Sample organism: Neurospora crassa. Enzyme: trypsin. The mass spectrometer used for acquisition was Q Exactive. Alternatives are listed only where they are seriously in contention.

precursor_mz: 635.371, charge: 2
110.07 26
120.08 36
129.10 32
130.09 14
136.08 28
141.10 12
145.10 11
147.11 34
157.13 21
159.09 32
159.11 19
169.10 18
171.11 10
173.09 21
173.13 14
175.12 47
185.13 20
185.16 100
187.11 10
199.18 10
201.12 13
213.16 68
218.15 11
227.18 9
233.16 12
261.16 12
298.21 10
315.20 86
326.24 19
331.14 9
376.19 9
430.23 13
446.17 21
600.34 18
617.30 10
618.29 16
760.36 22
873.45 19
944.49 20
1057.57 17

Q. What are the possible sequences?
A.
1) VILALC[Carbamidomethyl]GLDPAK, probability 0.90

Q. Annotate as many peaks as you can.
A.
ion	m/z
y1	147.11
y2	218.15
y3	315.20
y4	430.23
y6	600.34
y7	760.36
y8	873.45
y9	944.49
y10	1057.57
b2	213.16
b3	326.24
y1-H2O	129.10
y1-NH3	130.09
y2-NH3	201.12
a2	185.16
internal PA-CO	141.10
internal LA-CO	157.13
internal PA	169.10
internal GL	171.11
internal LA	185.13
internal IL-CO	199.18
internal IL	227.18
internal ILA	298.21
internal LC[Carbamidomethyl]G	331.14
internal C[Carbamidomethyl]GLD	446.17

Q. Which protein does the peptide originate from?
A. Triacylglycerol lipase (NCU06693, Q1K744), residues 241 to 252.

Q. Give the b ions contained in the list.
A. b2 and b3.

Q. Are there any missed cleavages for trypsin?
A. No missed cleavages.